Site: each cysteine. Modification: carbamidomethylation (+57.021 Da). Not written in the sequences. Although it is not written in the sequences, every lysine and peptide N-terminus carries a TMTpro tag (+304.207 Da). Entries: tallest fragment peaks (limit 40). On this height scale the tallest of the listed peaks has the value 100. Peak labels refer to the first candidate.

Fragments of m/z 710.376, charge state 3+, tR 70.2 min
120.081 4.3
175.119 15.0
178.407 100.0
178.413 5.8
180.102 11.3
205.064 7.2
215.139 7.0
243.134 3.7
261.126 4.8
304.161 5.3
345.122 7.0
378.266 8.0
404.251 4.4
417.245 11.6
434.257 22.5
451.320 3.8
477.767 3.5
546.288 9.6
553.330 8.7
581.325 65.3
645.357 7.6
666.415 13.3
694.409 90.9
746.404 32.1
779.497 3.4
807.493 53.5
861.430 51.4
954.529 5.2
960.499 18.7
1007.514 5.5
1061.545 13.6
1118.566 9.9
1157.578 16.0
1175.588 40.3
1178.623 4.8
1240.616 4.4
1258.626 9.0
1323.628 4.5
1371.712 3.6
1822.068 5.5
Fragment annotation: 120.081 imm(F), 175.119 y1, 205.064 internal M[+15.9949]G, 215.139 internal EL-CO, 243.134 internal EL, 261.126 internal LM[+15.9949], 304.161 y2, 417.245 y3, 434.257 b1, 546.288 y4, 553.330 a2, 581.325 b2, 645.357 y5, 666.415 a3, 694.409 b3, 746.404 y6, 779.497 a4, 807.493 b4, 861.430 y7, 954.529 b5, 960.499 y8, 1061.545 y9, 1118.566 y10, 1157.578 y11-H2O, 1175.588 y11, 1258.626 y12-CH4SO, 1371.712 y13-CH4SO
Possible identities:
#1 EFILM[+15.9949]GGTVDTVELER | firm
Monoisotopic mass: 2128.1047 Da; Bond coverage: 15 of 15; Protein's organism: Homo sapiens; Order not fixed by the main ion series: none

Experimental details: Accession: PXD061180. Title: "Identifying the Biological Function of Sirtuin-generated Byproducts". The sample was sourced from Homo sapiens. Sample details: strain: HCT116; material: cell lysate; extract: soluble fraction after 48-58 °C heat gradient; multiplexed treatments: water control, O-acetyl-ADP-ribose, ADP-ribose, nicotinamide, NAD, AMP (1 mM each). Enzymatic digestion was performed using trypsin. Instrument and fragmentation method: Orbitrap Fusion Lumos, HCD.